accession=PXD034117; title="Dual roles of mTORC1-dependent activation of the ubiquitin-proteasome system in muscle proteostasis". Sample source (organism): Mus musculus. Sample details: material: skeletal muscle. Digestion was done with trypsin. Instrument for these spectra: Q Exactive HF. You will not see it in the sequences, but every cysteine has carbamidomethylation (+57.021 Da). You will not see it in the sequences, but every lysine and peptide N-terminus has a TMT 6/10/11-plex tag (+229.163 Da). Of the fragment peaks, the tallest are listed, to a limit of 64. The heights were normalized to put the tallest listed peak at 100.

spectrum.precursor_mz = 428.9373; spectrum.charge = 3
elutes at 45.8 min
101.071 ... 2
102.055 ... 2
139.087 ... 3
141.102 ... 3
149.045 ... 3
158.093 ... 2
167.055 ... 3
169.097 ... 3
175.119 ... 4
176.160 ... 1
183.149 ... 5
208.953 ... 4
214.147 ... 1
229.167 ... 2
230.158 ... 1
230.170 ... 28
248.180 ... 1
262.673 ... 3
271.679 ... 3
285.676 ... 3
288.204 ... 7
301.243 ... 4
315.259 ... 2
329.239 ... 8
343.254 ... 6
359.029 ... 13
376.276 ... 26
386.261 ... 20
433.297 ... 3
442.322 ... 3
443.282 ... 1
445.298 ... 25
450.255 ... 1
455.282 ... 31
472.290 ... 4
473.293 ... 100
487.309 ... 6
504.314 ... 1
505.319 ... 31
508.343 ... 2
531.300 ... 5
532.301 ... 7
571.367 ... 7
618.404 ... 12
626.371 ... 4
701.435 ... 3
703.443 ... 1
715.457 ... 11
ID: VGSPPLEK, very high
Chemical formula: C53[13C]8H103N11[15N]2O16
Precursor mass error: +3.6 ppm
Share of listed intensity explained: 72%
Bond coverage: 7 of 7
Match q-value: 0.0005
Precursor neutral mass: 1283.790 Da
Fragment annotation:
y1+: 376.276
y2+: 505.319
y3+: 618.404
y4+: 715.457
b1+: 329.239
b2+: 386.261
b3+: 473.293
y2-H2O+: 487.309
b3-H2O+: 455.282
a1+: 301.243
a3+: 445.298
imm(E): 102.055
intact tag: 230.170